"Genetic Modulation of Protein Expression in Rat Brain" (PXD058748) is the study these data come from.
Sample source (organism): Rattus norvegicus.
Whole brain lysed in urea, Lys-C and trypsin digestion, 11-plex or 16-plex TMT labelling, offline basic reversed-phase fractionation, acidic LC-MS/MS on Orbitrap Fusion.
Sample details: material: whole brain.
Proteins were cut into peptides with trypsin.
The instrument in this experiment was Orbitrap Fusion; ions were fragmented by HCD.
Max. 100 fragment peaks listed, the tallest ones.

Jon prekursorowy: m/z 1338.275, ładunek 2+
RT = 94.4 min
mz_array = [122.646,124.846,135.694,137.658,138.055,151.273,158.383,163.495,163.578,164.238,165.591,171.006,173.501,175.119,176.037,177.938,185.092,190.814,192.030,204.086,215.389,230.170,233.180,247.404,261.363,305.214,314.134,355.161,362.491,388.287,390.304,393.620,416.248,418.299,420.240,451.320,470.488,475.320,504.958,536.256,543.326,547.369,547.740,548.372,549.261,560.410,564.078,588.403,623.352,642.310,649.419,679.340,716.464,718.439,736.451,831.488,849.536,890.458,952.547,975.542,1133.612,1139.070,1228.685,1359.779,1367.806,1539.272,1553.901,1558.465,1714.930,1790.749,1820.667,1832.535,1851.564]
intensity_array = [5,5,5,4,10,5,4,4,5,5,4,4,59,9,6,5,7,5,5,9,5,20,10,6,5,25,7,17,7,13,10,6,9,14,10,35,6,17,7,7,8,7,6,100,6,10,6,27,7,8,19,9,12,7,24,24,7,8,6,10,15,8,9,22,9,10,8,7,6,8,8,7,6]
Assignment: [+304.2071]-LGLQDGSASLLPEQLLSTPK[+304.2071]
Est. probability: 99%
Mods: a TMTpro tag on the N-terminus and a TMTpro tag on K20; Theoretical neutral mass: 2674.5402 Da; Species: Rattus norvegicus
Assignments: y1 (451.320); y2 (548.372); y3 (649.419); y4 (736.451); y5 (849.536); b1 (418.299); b2 (475.320); b3 (588.403); b4 (716.464); b5 (831.488); b7 (975.542); b9 (1133.612); b11 (1359.779); y4-H2O (718.439); b10-H2O (1228.685); a1 (390.304); a3 (560.410); int. PEQ (355.161); whole tag (305.214)